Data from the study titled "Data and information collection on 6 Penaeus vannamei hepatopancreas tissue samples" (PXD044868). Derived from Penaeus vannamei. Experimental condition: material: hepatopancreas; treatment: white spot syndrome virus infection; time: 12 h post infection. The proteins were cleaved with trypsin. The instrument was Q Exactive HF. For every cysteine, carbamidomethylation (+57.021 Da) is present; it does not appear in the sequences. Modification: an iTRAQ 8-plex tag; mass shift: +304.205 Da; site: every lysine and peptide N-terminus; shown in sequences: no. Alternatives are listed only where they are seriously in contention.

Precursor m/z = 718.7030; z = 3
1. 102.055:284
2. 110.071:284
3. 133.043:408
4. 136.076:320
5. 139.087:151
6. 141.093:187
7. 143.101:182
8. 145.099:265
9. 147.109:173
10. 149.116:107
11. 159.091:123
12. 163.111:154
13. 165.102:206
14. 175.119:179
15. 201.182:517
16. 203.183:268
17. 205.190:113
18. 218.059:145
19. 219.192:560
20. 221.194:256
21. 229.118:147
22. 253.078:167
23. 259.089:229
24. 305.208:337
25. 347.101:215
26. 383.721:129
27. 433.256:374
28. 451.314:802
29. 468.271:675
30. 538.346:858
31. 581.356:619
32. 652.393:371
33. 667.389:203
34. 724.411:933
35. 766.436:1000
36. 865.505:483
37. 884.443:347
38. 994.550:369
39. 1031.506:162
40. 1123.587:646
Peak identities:
451.314: y1+
538.346: y2+
667.389: y3+
724.411: y4+
884.443: y5+
1031.506: y6+
468.271: b1+
581.356: b2+
652.393: b3+
766.436: b4+
865.505: b5+
994.550: b6+
1123.587: b7+
218.059: internal-CG
229.118: internal-VE
259.089: internal-EE
347.101: internal-CGE
102.055: imm(E)
133.043: imm(C(cam))
136.076: imm(Y)
What it could be:
1. YIANVEEFCGESK (very strong)
PTMs: only the fixed ones
Chemical formula: C81[13C]14H148N22[15N]2O30S
Theoretical neutral mass: 2153.0924 Da
Bonds covered: 12 of 12
Taxon: Penaeus vannamei
Neutral mass: 2153.087 Da
Order not fixed by the main ion series: none